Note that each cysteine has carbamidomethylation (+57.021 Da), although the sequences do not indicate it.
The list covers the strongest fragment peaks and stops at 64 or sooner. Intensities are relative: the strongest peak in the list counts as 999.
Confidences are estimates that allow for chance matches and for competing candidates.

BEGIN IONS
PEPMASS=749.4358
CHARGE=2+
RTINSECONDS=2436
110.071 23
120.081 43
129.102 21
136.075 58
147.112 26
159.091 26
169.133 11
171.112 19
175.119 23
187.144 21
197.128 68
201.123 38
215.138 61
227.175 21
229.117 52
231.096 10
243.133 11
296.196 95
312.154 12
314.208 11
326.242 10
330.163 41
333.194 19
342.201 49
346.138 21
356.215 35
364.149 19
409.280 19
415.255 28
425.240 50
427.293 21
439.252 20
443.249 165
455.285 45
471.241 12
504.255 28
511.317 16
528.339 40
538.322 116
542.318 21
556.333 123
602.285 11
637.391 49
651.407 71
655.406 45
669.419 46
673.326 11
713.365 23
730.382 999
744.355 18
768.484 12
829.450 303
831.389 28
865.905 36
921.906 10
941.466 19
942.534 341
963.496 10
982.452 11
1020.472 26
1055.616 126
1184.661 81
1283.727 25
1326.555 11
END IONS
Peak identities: 175.119 y1; 187.144 a2; 197.128 b2-H2O; 201.123 int TV; 215.138 b2; 227.175 int IL; 229.117 int VE; 243.133 int EI; 296.196 b3-H2O; 312.154 int TVE-H2O; 314.208 b3; 326.242 int ILV; 330.163 int TVE; 342.201 int VEI; 356.215 int EIL; 415.255 a4; 425.240 b4-H2O; 443.249 b4; 455.285 int VEIL; 528.339 a5; 538.322 b5-H2O; 556.333 b5; 651.407 b6-H2O; 669.419 b6; 730.382 y7; 768.484 b7; 829.450 y8; 942.534 y9; 1055.616 y10; 1184.661 y11; 1283.727 y12
Ranking: {"LTVEILVPSSQVGR": "firm"}
Chemical formula: C66H116N18O21
Precursor mass error: +0.5 ppm
Matched intensity: 81%
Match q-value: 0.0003
Order not fixed by the main ion series: L1-T2, P8-G13

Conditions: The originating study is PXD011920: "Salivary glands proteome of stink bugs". Sample conditions: material: salivary glands (mature females); extract: soluble protein, trypsin digest. The proteins underwent trypsin digestion. The instrument was Q Exactive Plus.